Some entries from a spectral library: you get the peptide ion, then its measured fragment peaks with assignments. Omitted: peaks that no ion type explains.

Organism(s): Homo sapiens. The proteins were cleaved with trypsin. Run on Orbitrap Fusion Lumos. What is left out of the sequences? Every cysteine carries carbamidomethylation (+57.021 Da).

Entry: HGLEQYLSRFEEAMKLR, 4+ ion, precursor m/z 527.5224
175.118 (rel. 38)[y1] 288.201 (rel. 53)[y2] 416.295 (rel. 46)[y3] 523.270 (rel. 51)[parent-NH3++++] 523.519 (rel. 43)[parent-NH3++++ iso1] 547.340 (rel. 53)[y4] 565.274 (rel. 64)[b5] 633.829 (rel. 57)[y10++]
690.373 (rel. 100)[y11++] 745.354 (rel. 54)[b12++] 745.858 (rel. 65)[b12++ iso1]
Posterior probability: 0.99